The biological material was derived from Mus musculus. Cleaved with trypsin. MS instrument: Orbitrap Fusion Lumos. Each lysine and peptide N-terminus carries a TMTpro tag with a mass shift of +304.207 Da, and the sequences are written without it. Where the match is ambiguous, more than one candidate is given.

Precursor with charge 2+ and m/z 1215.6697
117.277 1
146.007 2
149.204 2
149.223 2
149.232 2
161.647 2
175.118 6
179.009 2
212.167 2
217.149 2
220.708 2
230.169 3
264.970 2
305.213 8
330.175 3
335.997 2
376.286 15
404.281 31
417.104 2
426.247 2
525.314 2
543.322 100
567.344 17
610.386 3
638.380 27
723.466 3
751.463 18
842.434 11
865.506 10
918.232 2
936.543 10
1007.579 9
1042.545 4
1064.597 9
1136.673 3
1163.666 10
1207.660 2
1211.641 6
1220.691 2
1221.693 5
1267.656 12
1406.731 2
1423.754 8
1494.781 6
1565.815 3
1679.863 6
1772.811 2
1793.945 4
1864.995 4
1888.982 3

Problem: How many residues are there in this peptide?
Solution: 22 residues in total.

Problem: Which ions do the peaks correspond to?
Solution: 175.118 [y1]; 305.213 [cleaved tag]; 330.175 [y3-NH3]; 376.286 [a1]; 404.281 [b1]; 525.314 [y5-H2O]; 543.322 [y5]; 567.344 [b2]; 610.386 [a3]; 638.380 [b3]; 723.466 [a4]; 751.463 [b4]; 842.434 [y8]; 865.506 [b5]; 936.543 [b6]; 1007.579 [b7]; 1042.545 [y10]; 1064.597 [b8]; 1163.666 [b9]; 1220.691 [b10]; 1267.656 [y13]; 1406.731 [y15-NH3]; 1423.754 [y15]; 1494.781 [y16]; 1565.815 [y17]; 1679.863 [y18]

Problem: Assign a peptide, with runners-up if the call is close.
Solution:
- VYAINAAGVGPASLPSDPVTAR (99%)

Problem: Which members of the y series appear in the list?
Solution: y1, y5, y8, y10, y13, y15, y16, y17 and y18.

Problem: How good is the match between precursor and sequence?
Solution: +0.4 ppm, based on a calculated m/z of 1215.6692.

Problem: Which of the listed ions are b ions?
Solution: b1, b2, b3, b4, b5, b6, b7, b8, b9 and b10.